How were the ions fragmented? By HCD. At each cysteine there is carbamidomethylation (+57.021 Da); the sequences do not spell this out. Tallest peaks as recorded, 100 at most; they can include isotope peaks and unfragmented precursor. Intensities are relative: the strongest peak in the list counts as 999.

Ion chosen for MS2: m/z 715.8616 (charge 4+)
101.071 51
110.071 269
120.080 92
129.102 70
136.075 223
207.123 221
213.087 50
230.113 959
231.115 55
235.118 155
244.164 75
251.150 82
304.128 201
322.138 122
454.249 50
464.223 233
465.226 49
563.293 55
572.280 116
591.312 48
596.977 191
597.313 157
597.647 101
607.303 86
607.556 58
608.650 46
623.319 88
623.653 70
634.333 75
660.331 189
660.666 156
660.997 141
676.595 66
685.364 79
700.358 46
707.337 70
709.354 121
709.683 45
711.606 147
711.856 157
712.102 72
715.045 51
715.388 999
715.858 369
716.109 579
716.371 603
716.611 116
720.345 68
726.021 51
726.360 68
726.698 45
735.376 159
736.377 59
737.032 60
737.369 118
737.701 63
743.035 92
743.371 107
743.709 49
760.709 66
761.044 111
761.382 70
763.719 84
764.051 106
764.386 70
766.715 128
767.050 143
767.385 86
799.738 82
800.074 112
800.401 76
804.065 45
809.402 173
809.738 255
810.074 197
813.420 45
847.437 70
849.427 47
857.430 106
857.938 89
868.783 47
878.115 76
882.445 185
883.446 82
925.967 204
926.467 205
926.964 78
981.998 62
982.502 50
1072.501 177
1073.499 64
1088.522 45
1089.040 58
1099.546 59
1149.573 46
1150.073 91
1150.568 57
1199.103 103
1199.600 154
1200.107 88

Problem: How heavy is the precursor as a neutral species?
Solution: Result 2859.417 Da; calc: (m/z − 1.00728) × 4.

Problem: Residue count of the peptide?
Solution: The peptide is 25 residues long.

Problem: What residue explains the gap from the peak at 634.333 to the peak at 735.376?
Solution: Peak-to-peak difference 101.043; matches threonine (T), residue mass 101.048.

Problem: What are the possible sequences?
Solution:
1. ASYIHLQGSDLRPQFHQFTAVPHPN | almost certain, 99%

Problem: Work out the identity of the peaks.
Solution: immonium Q 101.07, immonium H 110.07, immonium F 120.08, immonium Y 136.08, internal PH-CO 207.12, y2-NH3 213.09, y2 230.11, y2 iso1 231.12, internal PH 235.12, internal IH 251.15, b3-H2O 304.13, b3 322.14, y4 464.22, y4 iso1 465.23, y5 563.29, b5 572.28, y15 3+ 596.98, y15 3+ iso1 597.31, y15 3+ iso2 597.65, y6 634.33, b17 3+ 660.33, b17 3+ iso1 660.67, b17 3+ iso2 661.00, b6 685.36, b18 3+ 709.35, b18 3+ iso1 709.68, precursor-NH3 4+ 711.61, precursor-NH3 4+ iso1 711.86, precursor-NH3 4+ iso2 712.10, precursor 4+ 715.86, precursor 4+ iso1 716.11, y19 3+ 726.02, y19 3+ iso1 726.36, y19 3+ iso2 726.70, y7 735.38, y7 iso1 736.38, b19 3+ 743.04, b19 3+ iso1 743.37, b19 3+ iso2 743.71, y20 3+ 763.72, y20 3+ iso1 764.05, y20 3+ iso2 764.39, b20 3+ 766.72, b20 3+ iso1 767.05, b20 3+ iso2 767.39, b21 3+ 799.74, b21 3+ iso1 800.07, b21 3+ iso2 800.40, y21 3+ 809.40, y21 3+ iso1 809.74, y21 3+ iso2 810.07, b7 813.42, b15 2+ 857.43, b15 2+ iso1 857.94, y8 882.45, y8 iso1 883.45, b16 2+ 925.97, b16 2+ iso1 926.47, b16 2+ iso2 926.96, b10 1072.50, b10 iso1 1073.50, y19 2+ 1088.52, b20 2+ 1149.57, b20 2+ iso1 1150.07, b20 2+ iso2 1150.57, b21 2+ 1199.10, b21 2+ iso1 1199.60, b21 2+ iso2 1200.11

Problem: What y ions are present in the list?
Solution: y2, y4, y5, y6, y7, y8, y15, y19, y20 and y21.

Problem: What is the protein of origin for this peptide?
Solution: Serine/threonine-protein phosphatase 5 (PPP5C, P53041), residues 459 to 483.

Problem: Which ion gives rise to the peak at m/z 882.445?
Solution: The peak at m/z 882.445 belongs to y8, i.e. the last 8 residues (FTAVPHPN), charge 1+.

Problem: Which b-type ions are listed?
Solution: b3, b5, b6, b7, b10, b15, b16, b17, b18, b19, b20 and b21.